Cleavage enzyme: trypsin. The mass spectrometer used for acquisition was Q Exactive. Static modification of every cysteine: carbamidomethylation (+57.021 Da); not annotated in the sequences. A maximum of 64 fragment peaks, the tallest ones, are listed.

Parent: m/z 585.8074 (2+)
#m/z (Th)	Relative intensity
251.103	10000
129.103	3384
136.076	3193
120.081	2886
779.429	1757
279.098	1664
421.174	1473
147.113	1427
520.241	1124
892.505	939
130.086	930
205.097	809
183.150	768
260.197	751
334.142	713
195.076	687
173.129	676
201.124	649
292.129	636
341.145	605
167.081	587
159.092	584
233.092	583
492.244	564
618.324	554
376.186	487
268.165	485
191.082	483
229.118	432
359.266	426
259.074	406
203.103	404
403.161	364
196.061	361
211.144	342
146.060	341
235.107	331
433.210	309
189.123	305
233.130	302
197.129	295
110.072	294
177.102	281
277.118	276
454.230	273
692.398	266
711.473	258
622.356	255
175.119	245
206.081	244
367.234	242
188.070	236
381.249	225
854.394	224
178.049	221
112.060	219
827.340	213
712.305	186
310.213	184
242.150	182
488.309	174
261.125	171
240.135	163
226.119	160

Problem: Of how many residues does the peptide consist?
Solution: Residue count: 10.

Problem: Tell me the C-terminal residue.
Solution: Lysine (K)

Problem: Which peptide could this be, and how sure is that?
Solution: DYLSGFEVIK
Confidence: 0.99
Other possibilities: -

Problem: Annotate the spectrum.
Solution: 120.081 = Imm-F, 129.103 = y1-H2O, 130.086 = y1-NH3, 136.076 = Imm-Y, 147.113 = y1, 173.129 = internal LS-CO, 177.102 = internal GF-CO, 201.124 = internal LS, 205.097 = internal GF, 229.118 = internal EV, 251.103 = a2, 260.197 = y2, 277.118 = internal FE, 279.098 = b2, 292.129 = internal SGF, 334.142 = internal GFE, 359.266 = y3, 376.186 = internal FEV, 421.174 = internal SGFE, 433.210 = internal GFEV, 488.309 = y4, 692.398 = y6, 779.429 = y7, 892.505 = y8

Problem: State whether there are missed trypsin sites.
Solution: Zero.

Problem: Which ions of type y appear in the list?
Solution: y1, y2, y3, y4, y6, y7 and y8.